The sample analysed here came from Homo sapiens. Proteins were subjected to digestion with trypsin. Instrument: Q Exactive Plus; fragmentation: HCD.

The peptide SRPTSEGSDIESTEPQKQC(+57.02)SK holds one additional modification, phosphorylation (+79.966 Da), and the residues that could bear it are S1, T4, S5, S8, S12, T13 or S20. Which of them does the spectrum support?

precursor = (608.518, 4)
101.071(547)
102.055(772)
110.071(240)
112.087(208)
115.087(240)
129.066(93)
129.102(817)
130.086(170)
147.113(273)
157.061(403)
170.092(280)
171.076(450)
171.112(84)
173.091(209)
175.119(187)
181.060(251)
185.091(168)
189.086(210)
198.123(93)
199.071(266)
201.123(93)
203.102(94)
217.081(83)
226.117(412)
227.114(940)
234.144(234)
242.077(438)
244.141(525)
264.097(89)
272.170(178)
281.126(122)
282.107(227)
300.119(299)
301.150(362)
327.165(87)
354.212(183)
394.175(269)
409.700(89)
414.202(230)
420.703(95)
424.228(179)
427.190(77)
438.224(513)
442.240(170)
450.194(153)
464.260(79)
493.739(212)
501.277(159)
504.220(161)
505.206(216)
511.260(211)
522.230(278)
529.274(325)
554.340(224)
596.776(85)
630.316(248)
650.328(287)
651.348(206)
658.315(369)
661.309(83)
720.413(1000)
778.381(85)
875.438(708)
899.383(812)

The modification is assigned to S8: SRPTSEGS(+79.97)DIESTEPQKQC(+57.02)SK. b5 at 529.274 and b6 at 658.315 will fit S8 but will not fit S5. The modification must be on S8, not on T4, to fit b4 at 442.240, b5 at 529.274 and b6 at 658.315. S8, not S12, is consistent with y10++ at 596.776 and y11++ at 661.309.

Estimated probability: 98%
Assigned peaks:
101.071 → imm. Q
102.055 → imm. E
112.087 → imm. R-NH3
129.102 → y1-H2O
130.086 → y1-NH3
147.113 → y1
171.076 → int. TS-H2O
189.086 → int. TS
198.123 → int. PQ-CO
199.071 → int. SE-H2O
217.081 → int. SE
226.117 → int. PQ
227.114 → b2-NH3
234.144 → y2
244.141 → b2
354.212 → int. PQK
394.175 → y3
424.228 → b4-H2O
438.224 → y7++
442.240 → b4
450.194 → b9-H3PO4++
493.739 → y8-H2O++
501.277 → a5
504.220 → y4-H2O
505.206 → y4-NH3
511.260 → b5-H2O
522.230 → y4
529.274 → b5
596.776 → y10++
630.316 → a6
650.328 → y5
658.315 → b6
661.309 → y11++
778.381 → y6
875.438 → y7
899.383 → b9-H3PO4